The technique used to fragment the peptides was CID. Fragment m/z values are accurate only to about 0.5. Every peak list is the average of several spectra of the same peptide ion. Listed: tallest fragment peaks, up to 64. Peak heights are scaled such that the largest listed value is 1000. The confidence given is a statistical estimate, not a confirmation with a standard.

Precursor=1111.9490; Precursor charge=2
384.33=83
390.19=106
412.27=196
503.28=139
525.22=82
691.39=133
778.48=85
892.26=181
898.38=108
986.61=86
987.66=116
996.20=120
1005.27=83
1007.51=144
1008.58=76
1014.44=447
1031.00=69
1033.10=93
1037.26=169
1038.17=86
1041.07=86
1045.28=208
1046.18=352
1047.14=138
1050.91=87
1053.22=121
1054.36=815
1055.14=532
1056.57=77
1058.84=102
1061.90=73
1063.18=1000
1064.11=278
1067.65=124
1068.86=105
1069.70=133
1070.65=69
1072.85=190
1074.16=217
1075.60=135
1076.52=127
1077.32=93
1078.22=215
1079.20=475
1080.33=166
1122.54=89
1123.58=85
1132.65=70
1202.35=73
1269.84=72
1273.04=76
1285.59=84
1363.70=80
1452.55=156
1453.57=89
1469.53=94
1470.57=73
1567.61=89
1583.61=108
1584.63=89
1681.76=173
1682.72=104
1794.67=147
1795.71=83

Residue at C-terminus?
Lysine, written K.

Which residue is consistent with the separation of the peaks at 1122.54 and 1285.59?
The observed gap, 163.05, agrees with the residue mass of tyrosine (Y), 163.06.

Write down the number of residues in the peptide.
It has 19 residues.

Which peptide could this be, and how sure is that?
QSNVLNDS(+79.97)YDDNSGMINEK (almost certain)

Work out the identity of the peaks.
{"1063.18": "precursor-H3PO4++", "412.27": "b4-NH3", "1681.76": "y14", "1452.55": "y12", "1794.67": "y15", "1007.51": "y9", "503.28": "y4", "691.39": "y6", "1583.61": "y14-H3PO4", "390.19": "y3", "1682.72": "y14 13C", "1469.53": "y13-H3PO4", "1122.54": "y10", "1453.57": "y12 13C", "1567.61": "y13", "1584.63": "y14-H3PO4 13C", "778.48": "y7", "1285.59": "y11", "525.22": "b5-NH3", "1008.58": "y9 13C", "1470.57": "y13-H3PO4 13C"}

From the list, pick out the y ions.
y3, y4, y6, y7, y9, y10, y11, y12, y13, y14 and y15.